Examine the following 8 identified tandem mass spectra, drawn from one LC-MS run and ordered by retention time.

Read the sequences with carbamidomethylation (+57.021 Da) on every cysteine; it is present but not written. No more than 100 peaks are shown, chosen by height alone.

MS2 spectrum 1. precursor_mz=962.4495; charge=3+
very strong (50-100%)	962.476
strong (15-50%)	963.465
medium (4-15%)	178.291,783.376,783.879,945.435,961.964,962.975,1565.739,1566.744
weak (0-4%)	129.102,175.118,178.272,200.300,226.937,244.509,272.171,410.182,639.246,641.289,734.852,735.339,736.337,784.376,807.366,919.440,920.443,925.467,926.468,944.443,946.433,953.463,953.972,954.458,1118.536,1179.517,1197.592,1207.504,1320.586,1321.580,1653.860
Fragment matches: 175.118 [y1]; 925.467 [y9]; 1197.592 [y13]; 734.852 [y16^2]; 1565.739 [y17]; 783.376 [y17^2]; 410.182 [b4]; 639.246 [b6]; 1207.504 [b11]; 1320.586 [b12]; 945.435 [b19^2]; 1179.517 [a11]; 783.879 [y17^2 isotope]; 784.376 [y17^2 2nd isotope]; 926.468 [y9 isotope]; 1321.580 [b12 isotope]; 1566.744 [y17 isotope]
Suggested sequence: SNHADNPTNQQLPPSSGGSAPSPSPSPTR (good)
Molecular formula: C118H185N39O46 | Calculated mass: 2884.3336 Da | Explained intensity: 24% | Cleavages seen: 9 of 28

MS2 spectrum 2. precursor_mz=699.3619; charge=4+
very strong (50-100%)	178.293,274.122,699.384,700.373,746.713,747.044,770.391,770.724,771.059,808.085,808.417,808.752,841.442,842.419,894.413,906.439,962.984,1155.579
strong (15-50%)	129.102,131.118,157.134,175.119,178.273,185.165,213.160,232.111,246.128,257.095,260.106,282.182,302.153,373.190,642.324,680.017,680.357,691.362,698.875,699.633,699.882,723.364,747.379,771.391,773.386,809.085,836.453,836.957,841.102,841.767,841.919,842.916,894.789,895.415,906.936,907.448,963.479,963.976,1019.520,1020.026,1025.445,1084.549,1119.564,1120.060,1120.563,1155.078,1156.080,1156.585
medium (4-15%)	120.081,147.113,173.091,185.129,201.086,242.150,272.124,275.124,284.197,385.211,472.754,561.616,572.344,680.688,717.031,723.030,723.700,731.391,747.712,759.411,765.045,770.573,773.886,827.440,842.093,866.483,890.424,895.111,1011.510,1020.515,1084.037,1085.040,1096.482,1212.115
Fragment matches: 175.119 [y1]; 472.754 [y8^2]; 773.386 [y13^2]; 841.919 [y14^2]; 561.616 [y14^3]; 906.439 [y15^2]; 962.984 [y16^2]; 642.324 [y16^3]; 1019.520 [y17^2]; 680.017 [y17^3]; 1084.037 [y18^2]; 723.030 [y18^3]; 1119.564 [y19^2]; 746.713 [y19^3]; 1155.078 [y20^2]; 770.391 [y20^3]; 808.085 [y21^3]; 841.102 [y22^3]; 274.122 [b2]; 373.190 [b3]; 246.128 [a2]; 272.124 [AAE internal]; 284.197 [VLA internal]; 385.211 [LAAE internal]; 275.124 [b2 isotope]; 680.357 [y17^3 isotope]; 680.688 [y17^3 2nd isotope]; 723.364 [y18^3 isotope]; 723.700 [y18^3 2nd isotope]; 747.044 [y19^3 isotope]; 747.379 [y19^3 2nd isotope]; 747.712 [y19^3 3rd isotope]; 770.724 [y20^3 isotope]; 771.059 [y20^3 2nd isotope]; 771.391 [y20^3 3rd isotope]; 773.886 [y13^2 isotope]; 808.417 [y21^3 isotope]; 808.752 [y21^3 2nd isotope]; 809.085 [y21^3 3rd isotope]; 842.419 [y14^2 isotope]; 842.916 [y14^2 2nd isotope]; 906.936 [y15^2 isotope]; 963.479 [y16^2 isotope]; 963.976 [y16^2 2nd isotope]; 1020.026 [y17^2 isotope]; 1120.060 [y19^2 isotope]; 1120.563 [y19^2 2nd isotope]; 1155.579 [y20^2 isotope]; 1156.080 [y20^2 2nd isotope]; 1156.585 [y20^2 3rd isotope]
Suggested sequence: LCVLAAELLEHCNAQKGQPAYRPR (firm)
Molecular formula: C120H196N38O35S2 | Calculated mass: 2793.4167 Da | Explained intensity: 58% | Cleavages seen: 12 of 23

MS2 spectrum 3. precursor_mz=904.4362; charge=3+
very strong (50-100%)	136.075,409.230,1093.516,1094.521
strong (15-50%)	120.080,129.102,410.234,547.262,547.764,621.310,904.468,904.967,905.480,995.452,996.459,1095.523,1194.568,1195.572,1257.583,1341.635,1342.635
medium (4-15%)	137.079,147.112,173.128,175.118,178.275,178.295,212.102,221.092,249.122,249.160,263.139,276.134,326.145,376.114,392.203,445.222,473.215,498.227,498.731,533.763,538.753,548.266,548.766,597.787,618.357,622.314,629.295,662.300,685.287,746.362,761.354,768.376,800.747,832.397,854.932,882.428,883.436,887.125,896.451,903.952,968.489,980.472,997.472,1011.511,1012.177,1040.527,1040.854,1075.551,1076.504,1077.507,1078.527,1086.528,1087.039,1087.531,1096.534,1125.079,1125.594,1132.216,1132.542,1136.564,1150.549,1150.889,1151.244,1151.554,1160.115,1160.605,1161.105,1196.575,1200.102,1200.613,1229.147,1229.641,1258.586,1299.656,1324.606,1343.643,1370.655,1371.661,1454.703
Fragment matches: 175.118 [y1]; 409.230 [y3]; 621.310 [y5]; 768.376 [y6]; 882.428 [y7]; 1093.516 [y9]; 547.262 [y9^2]; 1194.568 [y10]; 597.787 [y10^2]; 1341.635 [y11]; 1454.703 [y12]; 376.114 [b3]; 761.354 [b7]; 832.397 [b8]; 995.452 [b9]; 498.227 [b9^2]; 1094.521 [b10]; 547.764 [b10^2]; 1257.583 [b11]; 629.295 [b11^2]; 1370.655 [b12]; 392.203 [y3-NH3]; 1324.606 [y11-NH3]; 1076.504 [b10-H2O]; 538.753 [b10-H2O^2]; 212.102 [PN internal]; 249.122 [FT internal]; 263.139 [YV internal]; 326.145 [PNN internal]; 473.215 [PNNF internal]; 120.080 [immonium F]; 136.075 [immonium Y]; 137.079 [immonium Y isotope]; 410.234 [y3 isotope]; 498.731 [b9^2 isotope]; 548.266 [b10^2 isotope]; 548.766 [b10^2 2nd isotope]; 622.314 [y5 isotope]; 883.436 [y7 isotope]; 996.459 [b9 isotope]; 1077.507 [b10-H2O isotope]; 1095.523 [b10 isotope]; 1096.534 [b10 2nd isotope]; 1195.572 [y10 isotope]; 1196.575 [y10 2nd isotope]; 1258.586 [b11 isotope]; 1342.635 [y11 isotope]; 1343.643 [y11 2nd isotope]; 1371.661 [b12 isotope]
Suggested sequence: MDETKGVAYVYLFTPNNFPDPHR (firm)
Molecular formula: C124H179N31O36S | Calculated mass: 2710.2850 Da | Explained intensity: 71% | Cleavages seen: 14 of 22

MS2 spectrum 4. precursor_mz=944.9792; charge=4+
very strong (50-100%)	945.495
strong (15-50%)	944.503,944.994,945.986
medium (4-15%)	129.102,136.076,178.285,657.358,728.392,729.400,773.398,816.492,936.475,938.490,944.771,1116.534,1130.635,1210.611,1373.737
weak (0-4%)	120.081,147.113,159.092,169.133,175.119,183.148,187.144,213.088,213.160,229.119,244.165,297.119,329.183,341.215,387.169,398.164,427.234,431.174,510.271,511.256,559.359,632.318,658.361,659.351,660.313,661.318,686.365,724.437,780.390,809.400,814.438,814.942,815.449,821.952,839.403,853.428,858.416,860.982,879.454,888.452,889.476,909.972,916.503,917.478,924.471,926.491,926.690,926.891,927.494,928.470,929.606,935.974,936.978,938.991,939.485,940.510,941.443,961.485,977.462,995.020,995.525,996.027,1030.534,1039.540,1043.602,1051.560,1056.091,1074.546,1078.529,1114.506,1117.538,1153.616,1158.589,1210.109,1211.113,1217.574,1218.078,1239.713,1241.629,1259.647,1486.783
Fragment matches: 147.113 [y1]; 657.358 [y6]; 329.183 [y6^2]; 728.392 [y7]; 427.234 [b4]; 853.428 [b15^2]; 909.972 [b16^2]; 938.490 [b17^2]; 995.020 [b18^2]; 1051.560 [b19^2]; 1210.109 [b22^2]; 1259.647 [b23^2]; 129.102 [y1-H2O]; 297.119 [b3-NH3]; 398.164 [PGEN internal]; 431.174 [LSDD internal]; 658.361 [y6 isotope]; 729.400 [y7 isotope]; 938.991 [b17^2 isotope]; 939.485 [b17^2 2nd isotope]; 995.525 [b18^2 isotope]; 996.027 [b18^2 2nd isotope]; 1210.611 [b22^2 isotope]; 1211.113 [b22^2 2nd isotope]
Suggested sequence: GQQLVMMPNKHNVEVLGILSDDVETDSVAPGENLK (good)
Molecular formula: C161H266N44O56S2 | Calculated mass: 3775.8761 Da | Explained intensity: 18% | Cleavages seen: 11 of 34

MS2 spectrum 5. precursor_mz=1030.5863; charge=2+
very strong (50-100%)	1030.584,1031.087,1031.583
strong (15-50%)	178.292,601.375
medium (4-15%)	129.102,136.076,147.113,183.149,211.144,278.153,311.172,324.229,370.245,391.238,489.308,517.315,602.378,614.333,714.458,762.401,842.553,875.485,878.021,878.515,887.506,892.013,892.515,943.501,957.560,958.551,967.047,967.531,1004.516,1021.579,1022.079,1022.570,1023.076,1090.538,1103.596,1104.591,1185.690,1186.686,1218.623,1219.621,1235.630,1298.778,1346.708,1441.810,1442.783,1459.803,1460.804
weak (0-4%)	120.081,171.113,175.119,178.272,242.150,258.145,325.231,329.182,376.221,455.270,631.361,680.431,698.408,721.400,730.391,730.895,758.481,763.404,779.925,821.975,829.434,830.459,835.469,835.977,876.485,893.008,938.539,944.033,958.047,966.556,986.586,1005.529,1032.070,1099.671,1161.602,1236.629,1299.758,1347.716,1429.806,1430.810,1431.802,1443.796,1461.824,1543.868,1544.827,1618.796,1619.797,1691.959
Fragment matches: 147.113 [y1]; 278.153 [y2]; 391.238 [y3]; 601.375 [y5]; 714.458 [y6]; 842.553 [y7]; 1185.690 [y10]; 1298.778 [y11]; 1429.806 [y12]; 1543.868 [y13]; 966.556 [y17^2]; 370.245 [b4]; 517.315 [b5]; 631.361 [b6]; 762.401 [b7]; 875.485 [b8]; 1004.516 [b9]; 1103.596 [b10]; 1218.623 [b11]; 1346.708 [b12]; 1459.803 [b13]; 730.391 [b13^2]; 835.469 [b15^2]; 892.013 [b16^2]; 129.102 [y1-H2O]; 614.333 [b6-NH3]; 1441.810 [b13-H2O]; 1442.783 [b13-NH3]; 721.400 [b13-H2O^2]; 1431.802 [a13]; 1021.579 [p-H2O^2]; 1022.079 [p-NH3^2]; 1030.584 [p^2]; 183.149 [LP-CO internal]; 211.144 [LP internal]; 242.150 [GLA internal]; 324.229 [LPL internal]; 455.270 [PLLM internal]; 120.081 [immonium F]; 325.231 [LPL internal isotope]; 602.378 [y5 isotope]; 730.895 [b13^2 isotope]; 763.404 [b7 isotope]; 835.977 [b15^2 isotope]; 876.485 [b8 isotope]; 892.515 [b16^2 isotope]; 1031.087 [p^2 isotope]; 1031.583 [p^2 2nd isotope]; 1104.591 [b10 isotope]; 1186.686 [y10 isotope]; 1219.621 [b11 isotope]; 1347.716 [b12 isotope]; 1430.810 [y12 isotope]; 1443.796 [b13-NH3 isotope]; 1460.804 [b13 isotope]
Suggested sequence: KGLAFNMIEVDKLPLLMK (firm)
Molecular formula: C95H162N22O24S2 | Calculated mass: 2059.1574 Da | Explained intensity: 75% | Cleavages seen: 14 of 17
Another precursor seems to contribute: LGGTIDDCELVEGLVLTQK (2+, m/z 1030.53): 171.113 [b2]; 329.182 [b4]; 376.221 [y3]; 758.481 [y7]; 986.586 [y9]; 1099.671 [y10]; 1618.796 [y14]

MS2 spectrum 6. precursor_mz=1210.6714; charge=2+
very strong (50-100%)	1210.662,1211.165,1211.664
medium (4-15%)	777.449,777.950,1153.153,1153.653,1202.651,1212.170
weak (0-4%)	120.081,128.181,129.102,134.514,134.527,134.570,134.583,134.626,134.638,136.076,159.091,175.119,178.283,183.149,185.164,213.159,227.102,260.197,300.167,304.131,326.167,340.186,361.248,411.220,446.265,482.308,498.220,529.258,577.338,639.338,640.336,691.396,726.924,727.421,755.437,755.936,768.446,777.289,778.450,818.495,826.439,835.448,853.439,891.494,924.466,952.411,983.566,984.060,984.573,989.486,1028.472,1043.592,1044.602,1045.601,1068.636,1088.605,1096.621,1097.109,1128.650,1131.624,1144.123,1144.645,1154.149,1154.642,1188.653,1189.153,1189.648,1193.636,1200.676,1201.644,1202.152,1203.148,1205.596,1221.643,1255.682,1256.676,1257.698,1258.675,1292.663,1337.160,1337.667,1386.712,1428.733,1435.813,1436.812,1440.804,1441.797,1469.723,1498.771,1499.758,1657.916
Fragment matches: 175.119 [y1]; 691.396 [y6]; 1128.650 [y10]; 726.924 [y13^2]; 777.449 [y14^2]; 891.494 [y16^2]; 983.566 [y18^2]; 1096.621 [y20^2]; 1153.153 [y21^2]; 326.167 [b3]; 639.338 [b6]; 1221.643 [b11]; 1292.663 [b12]; 1435.813 [y13-NH3]; 768.446 [y14-H2O^2]; 826.439 [y15-NH3^2]; 1144.645 [y21-NH3^2]; 1201.644 [p-H2O^2]; 1202.152 [p-NH3^2]; 1210.662 [p^2]; 340.186 [LPE internal]; 411.220 [PELA internal]; 120.081 [immonium F]; 640.336 [b6 isotope]; 727.421 [y13^2 isotope]; 777.950 [y14^2 isotope]; 778.450 [y14^2 2nd isotope]; 984.060 [y18^2 isotope]; 1153.653 [y21^2 isotope]; 1154.149 [y21^2 2nd isotope]; 1154.642 [y21^2 3rd isotope]; 1202.651 [p-NH3^2 isotope]; 1203.148 [p-NH3^2 2nd isotope]; 1211.165 [p^2 isotope]; 1211.664 [p^2 2nd isotope]; 1212.170 [p^2 3rd isotope]; 1436.812 [y13-NH3 isotope]
Suggested sequence: DLPELALDTPRAPQLVGQFIAR (firm)
Molecular formula: C109H178N30O32 | Calculated mass: 2419.3223 Da | Explained intensity: 85% | Cleavages seen: 11 of 21

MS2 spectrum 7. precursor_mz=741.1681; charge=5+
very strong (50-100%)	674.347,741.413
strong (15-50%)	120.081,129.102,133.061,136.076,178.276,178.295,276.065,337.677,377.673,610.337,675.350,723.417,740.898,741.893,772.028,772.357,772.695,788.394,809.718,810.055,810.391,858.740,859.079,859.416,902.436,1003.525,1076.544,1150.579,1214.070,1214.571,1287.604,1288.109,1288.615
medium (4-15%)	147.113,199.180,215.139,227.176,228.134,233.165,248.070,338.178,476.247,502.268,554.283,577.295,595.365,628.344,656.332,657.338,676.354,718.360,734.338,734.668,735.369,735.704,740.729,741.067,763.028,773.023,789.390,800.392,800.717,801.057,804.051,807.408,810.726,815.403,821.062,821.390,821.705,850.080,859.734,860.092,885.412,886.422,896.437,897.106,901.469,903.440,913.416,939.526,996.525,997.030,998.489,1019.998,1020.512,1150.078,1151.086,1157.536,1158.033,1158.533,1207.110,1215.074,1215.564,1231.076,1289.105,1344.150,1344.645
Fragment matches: 147.113 [y1]; 476.247 [y4]; 577.295 [y5]; 674.347 [y6]; 337.677 [y6^2]; 788.394 [y7]; 902.436 [y8]; 276.065 [b2]; 734.338 [b17^3]; 1157.536 [b18^2]; 772.028 [b18^3]; 1214.070 [b19^2]; 809.718 [b19^3]; 1287.604 [b20^2]; 858.740 [b20^3]; 1344.150 [b21^2]; 896.437 [b21^3]; 129.102 [y1-H2O]; 656.332 [y6-H2O]; 885.412 [y8-NH3]; 998.489 [y9-NH3]; 996.525 [y17-NH3^2]; 248.070 [a2]; 120.081 [immonium F]; 338.178 [y6^2 isotope]; 657.338 [y6-H2O isotope]; 675.350 [y6 isotope]; 676.354 [y6 2nd isotope]; 734.668 [b17^3 isotope]; 772.357 [b18^3 isotope]; 772.695 [b18^3 2nd isotope]; 773.023 [b18^3 3rd isotope]; 810.055 [b19^3 isotope]; 810.391 [b19^3 2nd isotope]; 810.726 [b19^3 3rd isotope]; 859.079 [b20^3 isotope]; 859.416 [b20^3 2nd isotope]; 886.422 [y8-NH3 isotope]; 903.440 [y8 isotope]; 997.030 [y17-NH3^2 isotope]; 1158.033 [b18^2 isotope]; 1158.533 [b18^2 2nd isotope]; 1214.571 [b19^2 isotope]; 1215.074 [b19^2 2nd isotope]; 1288.109 [b20^2 isotope]; 1288.615 [b20^2 2nd isotope]; 1344.645 [b21^2 isotope]
Suggested sequence: DCCCTELQKQIEKHEQILLFLLNNPTNQSK (good)
Molecular formula: C157H257N45O52S3 | Calculated mass: 3700.8011 Da | Explained intensity: 56% | Cleavages seen: 12 of 29

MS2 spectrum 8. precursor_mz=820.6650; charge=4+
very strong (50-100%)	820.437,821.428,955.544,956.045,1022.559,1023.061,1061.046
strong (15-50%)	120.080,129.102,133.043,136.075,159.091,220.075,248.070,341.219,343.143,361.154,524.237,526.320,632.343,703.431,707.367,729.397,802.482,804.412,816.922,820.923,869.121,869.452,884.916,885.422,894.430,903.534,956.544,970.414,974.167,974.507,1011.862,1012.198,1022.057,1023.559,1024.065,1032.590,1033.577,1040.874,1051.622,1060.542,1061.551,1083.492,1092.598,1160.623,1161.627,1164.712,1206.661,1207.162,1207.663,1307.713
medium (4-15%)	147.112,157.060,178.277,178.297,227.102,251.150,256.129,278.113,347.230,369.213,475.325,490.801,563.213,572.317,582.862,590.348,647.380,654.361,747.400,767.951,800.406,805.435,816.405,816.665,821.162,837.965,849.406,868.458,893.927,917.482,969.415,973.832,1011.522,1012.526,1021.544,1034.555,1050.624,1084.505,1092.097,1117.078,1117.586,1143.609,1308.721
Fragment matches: 147.112 [y1]; 347.230 [y3]; 475.325 [y4]; 590.348 [y5]; 703.431 [y6]; 903.534 [y8]; 1032.590 [y9]; 1307.713 [y11]; 654.361 [y11^2]; 747.400 [y12^2]; 1060.542 [y18^2]; 707.367 [y18^3]; 1117.078 [y19^2]; 973.832 [y25^3]; 1011.522 [y26^3]; 248.070 [b2]; 361.154 [b3]; 563.213 [b5]; 524.237 [b9^2]; 893.927 [b16^2]; 129.102 [y1-H2O]; 1143.609 [y10-NH3]; 572.317 [y10-NH3^2]; 343.143 [b3-H2O]; 849.406 [b15-H2O^2]; 884.916 [b16-H2O^2]; 133.043 [a1]; 220.075 [a2]; 816.405 [p-NH3^4]; 120.080 [immonium F]; 159.091 [immonium W]; 885.422 [b16-H2O^2 isotope]; 894.430 [b16^2 isotope]; 974.167 [y25^3 isotope]; 974.507 [y25^3 2nd isotope]; 1011.862 [y26^3 isotope]; 1012.198 [y26^3 2nd isotope]; 1012.526 [y26^3 3rd isotope]; 1061.046 [y18^2 isotope]; 1061.551 [y18^2 2nd isotope]; 1117.586 [y19^2 isotope]; 1308.721 [y11 isotope]
Suggested sequence: CSLSDIPHHIPEEVTAWFQETVLDKSLK (firm)
Molecular formula: C147H227N37O46S | Calculated mass: 3278.6282 Da | Explained intensity: 39% | Cleavages seen: 14 of 27

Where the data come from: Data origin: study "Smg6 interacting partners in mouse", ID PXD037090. Species of origin: Mus musculus. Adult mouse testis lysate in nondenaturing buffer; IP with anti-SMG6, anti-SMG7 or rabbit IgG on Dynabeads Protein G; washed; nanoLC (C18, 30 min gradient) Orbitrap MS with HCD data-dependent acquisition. The sample: material: chromatoid body from testis; genotype: control (Smg6 floxed, Ngn3-Cre negative); extract: DDX4 immunoprecipitation (chromatoid body isolation). Proteins were digested with trypsin. The instrument in this experiment was LTQ Orbitrap Elite; ions were fragmented by HCD.